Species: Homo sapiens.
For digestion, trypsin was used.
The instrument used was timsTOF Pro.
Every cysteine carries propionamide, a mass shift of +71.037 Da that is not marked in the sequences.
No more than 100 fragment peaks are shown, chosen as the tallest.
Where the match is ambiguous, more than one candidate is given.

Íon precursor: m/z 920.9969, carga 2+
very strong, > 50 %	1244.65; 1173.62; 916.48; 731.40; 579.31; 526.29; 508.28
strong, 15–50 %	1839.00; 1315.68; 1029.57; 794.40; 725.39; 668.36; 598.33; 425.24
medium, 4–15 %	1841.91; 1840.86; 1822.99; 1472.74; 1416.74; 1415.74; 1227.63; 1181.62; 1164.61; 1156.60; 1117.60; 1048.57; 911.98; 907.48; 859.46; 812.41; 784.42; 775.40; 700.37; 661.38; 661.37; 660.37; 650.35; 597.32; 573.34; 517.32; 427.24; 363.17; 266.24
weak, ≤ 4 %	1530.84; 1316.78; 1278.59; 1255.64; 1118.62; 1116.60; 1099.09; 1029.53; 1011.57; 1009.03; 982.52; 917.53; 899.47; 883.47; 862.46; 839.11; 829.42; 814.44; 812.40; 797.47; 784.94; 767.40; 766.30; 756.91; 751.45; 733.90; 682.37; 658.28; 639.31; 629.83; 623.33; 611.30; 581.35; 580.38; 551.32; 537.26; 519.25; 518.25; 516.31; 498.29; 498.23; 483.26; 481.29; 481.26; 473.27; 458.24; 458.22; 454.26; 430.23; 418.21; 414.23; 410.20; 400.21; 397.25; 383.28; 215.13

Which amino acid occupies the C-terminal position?
Arginine, i.e. R.

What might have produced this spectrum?
[-17.0265]-QTVLTAAGSIGQASGDLLR
Probability correct: 0.99

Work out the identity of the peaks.
516.31 y4, 573.34 y5, 660.37 y6, 731.40 y7, 859.46 y8, 916.48 y9, 1029.57 y10, 1116.60 y11, 1173.62 y12, 1244.65 y13, 1315.68 y14, 1416.74 y15, 425.24 b4, 526.29 b5, 597.32 b6, 668.36 b7, 725.39 b8, 812.41 b9, 982.52 b11, 1181.62 b13, 383.28 y3-18, 899.47 y9-17, 1011.57 y10-18, 1156.60 y12-17, 1227.63 y13-17, 700.37 y15-17(2+), 756.91 y16-17(2+), 508.28 b5-18, 579.31 b6-18, 650.35 b7-18, 794.40 b9-18, 907.48 b10-18, 498.29 a5, 784.42 a9, 911.98 precursor-18(2+)

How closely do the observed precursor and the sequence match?
The error is +5.5 ppm, given a calculated m/z of 920.9918.

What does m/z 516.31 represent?
m/z 516.31 corresponds to y4, i.e. the last 4 residues (DLLR), charge 1+.

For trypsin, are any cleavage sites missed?
It has none.